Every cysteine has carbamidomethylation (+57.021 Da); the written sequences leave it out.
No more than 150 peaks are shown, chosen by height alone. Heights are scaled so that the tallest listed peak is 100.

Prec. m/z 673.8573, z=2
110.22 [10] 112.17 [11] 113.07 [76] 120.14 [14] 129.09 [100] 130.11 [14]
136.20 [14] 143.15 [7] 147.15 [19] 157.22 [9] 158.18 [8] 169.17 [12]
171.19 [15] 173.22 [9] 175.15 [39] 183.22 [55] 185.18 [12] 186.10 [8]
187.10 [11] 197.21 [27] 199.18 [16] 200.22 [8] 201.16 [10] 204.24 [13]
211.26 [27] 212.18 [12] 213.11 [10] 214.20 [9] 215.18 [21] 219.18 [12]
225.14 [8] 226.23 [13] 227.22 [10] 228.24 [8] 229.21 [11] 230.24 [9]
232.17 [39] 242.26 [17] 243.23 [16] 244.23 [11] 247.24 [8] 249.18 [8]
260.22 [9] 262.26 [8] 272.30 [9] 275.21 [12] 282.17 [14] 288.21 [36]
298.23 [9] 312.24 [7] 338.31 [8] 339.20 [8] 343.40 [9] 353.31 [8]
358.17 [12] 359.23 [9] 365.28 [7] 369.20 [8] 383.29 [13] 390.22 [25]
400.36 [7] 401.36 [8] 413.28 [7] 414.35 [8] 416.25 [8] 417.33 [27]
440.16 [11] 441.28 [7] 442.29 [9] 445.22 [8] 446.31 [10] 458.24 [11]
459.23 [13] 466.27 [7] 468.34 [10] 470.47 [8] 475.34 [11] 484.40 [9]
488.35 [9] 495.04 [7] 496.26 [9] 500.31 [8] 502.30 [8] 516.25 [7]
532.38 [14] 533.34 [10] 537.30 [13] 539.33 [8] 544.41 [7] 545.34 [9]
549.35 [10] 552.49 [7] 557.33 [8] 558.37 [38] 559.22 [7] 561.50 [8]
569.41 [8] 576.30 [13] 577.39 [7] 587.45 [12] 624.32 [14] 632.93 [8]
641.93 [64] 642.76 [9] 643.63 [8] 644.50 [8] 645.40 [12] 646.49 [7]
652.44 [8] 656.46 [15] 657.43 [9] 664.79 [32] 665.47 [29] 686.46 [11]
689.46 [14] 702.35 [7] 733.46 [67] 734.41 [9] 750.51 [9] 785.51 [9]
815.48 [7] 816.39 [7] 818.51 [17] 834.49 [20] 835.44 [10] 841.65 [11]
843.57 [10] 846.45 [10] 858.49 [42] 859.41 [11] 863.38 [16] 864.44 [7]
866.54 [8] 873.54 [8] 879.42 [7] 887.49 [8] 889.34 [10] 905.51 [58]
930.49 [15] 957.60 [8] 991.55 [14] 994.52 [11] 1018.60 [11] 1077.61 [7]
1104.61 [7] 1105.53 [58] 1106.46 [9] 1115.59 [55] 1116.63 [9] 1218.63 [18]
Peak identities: 175.15 [y1] | 288.21 [y2] | 417.33 [y3] | 532.38 [y4] | 645.40 [y5] | 863.38 [y6] | 991.55 [y7] | 1105.53 [y8] | 1218.63 [y9] | 242.26 [b2] | 484.40 [b4] | 702.35 [b5] | 815.48 [b6] | 930.49 [b7] | 846.45 [y6-NH3] | 225.14 [b2-NH3] | 338.31 [b3-H2O] | 339.20 [b3-NH3] | 466.27 [b4-H2O] | 664.79 [prec-H2O++] | 864.44 [y6 13C] | 1106.46 [y8 13C]
Putative IDs: {"KINQW(diox)IDELR": "90%"}
Mods: dioxidation on W5
Calculated mass: 1345.6990 Da
Precursor mass error: +0.8 ppm
Backbone bonds with an ion: 9 of 9
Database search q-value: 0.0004
Observed mass: 1345.700 Da
Order not fixed by the main ion series: none

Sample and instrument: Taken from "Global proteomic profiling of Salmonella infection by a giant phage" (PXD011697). The material is from Salmonella phage SPN3US. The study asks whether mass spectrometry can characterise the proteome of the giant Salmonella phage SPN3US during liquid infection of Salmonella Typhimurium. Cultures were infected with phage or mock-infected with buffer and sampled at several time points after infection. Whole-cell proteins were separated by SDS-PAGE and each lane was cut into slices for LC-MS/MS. Sample conditions: material: cells; medium: M9CA medium with glucose. Protease for the digest: trypsin. Instrument: Orbitrap Fusion Lumos. The fragment scans are low resolution (about ±0.5 m/z).